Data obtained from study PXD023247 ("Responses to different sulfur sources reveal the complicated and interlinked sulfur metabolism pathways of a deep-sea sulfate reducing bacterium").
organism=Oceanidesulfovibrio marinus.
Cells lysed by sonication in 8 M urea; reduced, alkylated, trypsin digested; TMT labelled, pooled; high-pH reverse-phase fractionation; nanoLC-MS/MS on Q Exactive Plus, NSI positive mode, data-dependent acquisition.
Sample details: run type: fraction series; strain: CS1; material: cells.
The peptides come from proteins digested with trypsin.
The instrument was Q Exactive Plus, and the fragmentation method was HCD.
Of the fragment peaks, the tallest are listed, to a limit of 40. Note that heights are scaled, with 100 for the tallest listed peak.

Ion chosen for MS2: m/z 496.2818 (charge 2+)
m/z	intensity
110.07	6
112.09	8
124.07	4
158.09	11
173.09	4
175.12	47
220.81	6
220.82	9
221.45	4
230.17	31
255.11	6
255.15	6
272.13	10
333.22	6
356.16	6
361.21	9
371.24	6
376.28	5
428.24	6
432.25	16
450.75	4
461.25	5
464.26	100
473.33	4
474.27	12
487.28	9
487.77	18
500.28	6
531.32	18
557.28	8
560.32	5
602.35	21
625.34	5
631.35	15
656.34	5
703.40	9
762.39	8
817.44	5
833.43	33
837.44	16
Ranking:
1) [TMT6plex]-MAVATNR | 99%
Monoisotopic mass: 990.5483 Da
Mass error: +0.7 ppm
Intensity explained: 48%
Backbone bonds with an ion: 6 of 6
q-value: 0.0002
Species: Oceanidesulfovibrio marinus
Order not fixed by the main ion series: none
Assigned peaks:
y1: 175.12
intact tag: 230.17
b4: 602.35
b3: 531.32
precursor-NH3++: 487.77
b2: 432.25
y6: 631.35
y1-NH3: 158.09
y2-NH3: 272.13
b5: 703.40
b1: 361.21
precursor-H2O++: 487.28
Imm-R-NH3: 112.09
a1: 333.22
y4: 461.25
b6: 817.44
y5: 560.32